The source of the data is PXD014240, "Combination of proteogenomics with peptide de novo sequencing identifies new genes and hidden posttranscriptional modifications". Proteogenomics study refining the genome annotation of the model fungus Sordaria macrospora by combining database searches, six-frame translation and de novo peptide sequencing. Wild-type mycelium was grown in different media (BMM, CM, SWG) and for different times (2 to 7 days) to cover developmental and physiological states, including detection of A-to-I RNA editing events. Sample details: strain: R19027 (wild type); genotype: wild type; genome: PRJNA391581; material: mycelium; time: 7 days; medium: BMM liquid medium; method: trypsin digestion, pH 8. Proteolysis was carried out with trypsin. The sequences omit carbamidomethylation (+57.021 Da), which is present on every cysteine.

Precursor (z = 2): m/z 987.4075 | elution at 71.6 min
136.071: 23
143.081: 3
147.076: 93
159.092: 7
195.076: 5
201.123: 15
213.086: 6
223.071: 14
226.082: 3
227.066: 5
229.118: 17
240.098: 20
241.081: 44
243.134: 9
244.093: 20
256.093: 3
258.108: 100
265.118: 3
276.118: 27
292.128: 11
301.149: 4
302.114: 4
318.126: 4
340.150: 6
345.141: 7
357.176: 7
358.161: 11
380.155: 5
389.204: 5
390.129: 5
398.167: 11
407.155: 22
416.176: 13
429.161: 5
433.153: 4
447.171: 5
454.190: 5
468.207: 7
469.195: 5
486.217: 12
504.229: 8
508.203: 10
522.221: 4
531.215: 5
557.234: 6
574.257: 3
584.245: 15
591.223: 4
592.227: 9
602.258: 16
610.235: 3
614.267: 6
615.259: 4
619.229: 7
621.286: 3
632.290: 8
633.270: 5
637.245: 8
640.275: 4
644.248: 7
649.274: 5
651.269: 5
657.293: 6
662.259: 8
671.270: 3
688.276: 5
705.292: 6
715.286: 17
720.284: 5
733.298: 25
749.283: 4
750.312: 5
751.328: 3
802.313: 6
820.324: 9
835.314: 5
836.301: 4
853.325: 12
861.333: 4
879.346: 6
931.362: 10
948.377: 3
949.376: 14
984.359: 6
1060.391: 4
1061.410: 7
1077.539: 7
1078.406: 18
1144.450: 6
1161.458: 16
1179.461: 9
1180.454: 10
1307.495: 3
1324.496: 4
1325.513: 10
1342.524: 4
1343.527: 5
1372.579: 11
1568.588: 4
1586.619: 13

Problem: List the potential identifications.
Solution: AAGTDWMSEETYQDLEQ
Match confidence: almost certain

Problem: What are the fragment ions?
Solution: [(147.076, "y1 +Q"), (276.118, "y2 +E"), (389.204, "y3 +L"), (504.229, "y4 +D"), (632.290, "y5 +Q"), (1372.579, "y11"), (143.081, "b2 +AA"), (301.149, "b4 +GT"), (416.176, "b5 +D"), (602.258, "b6 +W"), (733.298, "b7 +M"), (820.324, "b8 +S"), (949.376, "b9 +E"), (1078.406, "b10 +E"), (1179.461, "b11 +T"), (1342.524, "b12 +Y"), (258.108, "y2-H2O"), (486.217, "y4-H2O"), (614.267, "y5-H2O"), (615.259, "y5-NH3"), (398.167, "b5-H2O"), (584.245, "b6-H2O"), (715.286, "b7-H2O"), (802.313, "b8-H2O"), (931.362, "b9-H2O"), (1060.391, "b10-H2O"), (1161.458, "b11-H2O"), (1324.496, "b12-H2O"), (1568.588, "b14-NH3"), (201.123, "internal DL-CO"), (229.118, "internal DL"), (243.134, "internal LE"), (244.093, "internal QD"), (265.118, "internal TY"), (292.128, "internal YQ"), (302.114, "internal DW"), (318.126, "internal WM"), (340.150, "internal DLE-H2O"), (345.141, "internal AGTD"), (357.176, "internal QDL"), (358.161, "internal DLE"), (407.155, "internal YQD"), (433.153, "internal DWM"), (447.171, "internal SEET"), (508.203, "internal TYQD"), (522.221, "internal ETYQ"), (159.092, "immonium W"), (1180.454, "b11 M+1"), (1343.527, "b12 M+1")]

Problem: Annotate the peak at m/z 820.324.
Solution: m/z 820.324 is identified as b8, representing the first 8 residues (AAGTDWMS), charge 1+.

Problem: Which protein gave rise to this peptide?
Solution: Uncharacterized protein (SMACR_00133, A0A8S8ZNK7), residues 209 to 225.

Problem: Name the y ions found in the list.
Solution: y1, y2, y3, y4, y5 and y11.